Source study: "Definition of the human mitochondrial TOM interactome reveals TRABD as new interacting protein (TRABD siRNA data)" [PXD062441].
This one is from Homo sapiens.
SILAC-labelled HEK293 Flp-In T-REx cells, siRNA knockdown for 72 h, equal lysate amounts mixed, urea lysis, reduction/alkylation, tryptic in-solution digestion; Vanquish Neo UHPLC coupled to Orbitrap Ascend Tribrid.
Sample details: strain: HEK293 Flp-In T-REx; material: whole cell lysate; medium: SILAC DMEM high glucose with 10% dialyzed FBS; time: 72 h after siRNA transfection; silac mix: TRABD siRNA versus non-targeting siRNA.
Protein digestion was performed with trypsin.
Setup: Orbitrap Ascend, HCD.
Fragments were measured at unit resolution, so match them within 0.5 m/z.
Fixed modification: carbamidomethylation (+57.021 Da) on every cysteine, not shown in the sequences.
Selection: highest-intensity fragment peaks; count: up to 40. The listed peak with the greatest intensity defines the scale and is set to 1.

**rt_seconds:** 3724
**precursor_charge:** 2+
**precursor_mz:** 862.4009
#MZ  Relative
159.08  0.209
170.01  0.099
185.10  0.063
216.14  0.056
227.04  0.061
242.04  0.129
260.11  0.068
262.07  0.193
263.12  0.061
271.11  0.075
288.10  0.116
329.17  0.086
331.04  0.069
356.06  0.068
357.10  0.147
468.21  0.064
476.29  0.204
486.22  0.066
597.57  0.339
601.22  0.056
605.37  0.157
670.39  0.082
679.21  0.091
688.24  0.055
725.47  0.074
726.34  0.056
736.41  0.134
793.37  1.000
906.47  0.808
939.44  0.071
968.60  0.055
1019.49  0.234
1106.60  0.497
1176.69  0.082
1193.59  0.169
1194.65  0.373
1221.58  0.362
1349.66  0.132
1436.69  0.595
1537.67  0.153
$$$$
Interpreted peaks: 185.10 [y1], 242.04 [y2], 260.11 [a2], 271.11 [b2-NH3], 288.10 [b2], 329.17 [y3], 357.10 [b3-H2O], 476.29 [y4], 486.22 [b4-NH3], 601.22 [b5-NH3], 605.37 [y5], 688.24 [b6-NH3], 736.41 [y6], 793.37 [y7], 906.47 [y8], 1019.49 [y9], 1106.60 [y10], 1221.58 [y11], 1349.66 [y12], 1436.69 [y13], 1537.67 [y14]
What it could be: {"WTSQDSLLGMEFSGR(+10)": 0.99}
Mods: a heavy SILAC label on R15
Chemical formula: C68[13C]6H112N16[15N]4O25S
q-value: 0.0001
Protein: Fatty acid synthase (FASN, P49327)
Position in protein: 1592-1606
Protein's organism: Homo sapiens
Measured neutral mass: 1722.787 Da
Residues whose order the peaks leave open: none